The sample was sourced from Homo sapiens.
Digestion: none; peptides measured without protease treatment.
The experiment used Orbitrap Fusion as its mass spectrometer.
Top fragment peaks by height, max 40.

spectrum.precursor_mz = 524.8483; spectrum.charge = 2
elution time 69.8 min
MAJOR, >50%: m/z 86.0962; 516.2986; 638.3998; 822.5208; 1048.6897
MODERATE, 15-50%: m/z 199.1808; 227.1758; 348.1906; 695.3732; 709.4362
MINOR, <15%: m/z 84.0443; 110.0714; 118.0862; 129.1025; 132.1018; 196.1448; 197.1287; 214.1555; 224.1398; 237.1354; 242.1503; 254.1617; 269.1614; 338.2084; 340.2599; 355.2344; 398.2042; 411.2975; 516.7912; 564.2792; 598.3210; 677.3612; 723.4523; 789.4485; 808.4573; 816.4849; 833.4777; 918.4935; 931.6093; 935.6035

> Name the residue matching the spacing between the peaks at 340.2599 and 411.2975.
That is a gap of 71.0376, so it matches alanine (A) (residue mass 71.0371).

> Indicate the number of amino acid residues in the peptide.
Residues: 10.

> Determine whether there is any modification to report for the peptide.
Nope.

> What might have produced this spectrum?
* LLLAPRPVAV	99%

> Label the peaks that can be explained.
y1: 118.0862
y6: 638.3998
y7: 709.4362
y8: 822.5208
y9: 935.6035
b2: 227.1758
b3: 340.2599
b4: 411.2975
b9: 931.6093
a2: 199.1808
precursor: 1048.6897
int PV: 197.1287
int PR: 254.1617
immonium L/I: 86.0962
Probably mixed in: QLLPTVEHL (2+), giving y1 132.1018, b2 242.1503, y2 269.1614, b3 355.2344, y3 398.2042, y5 598.3210, y6 695.3732, y7 808.4573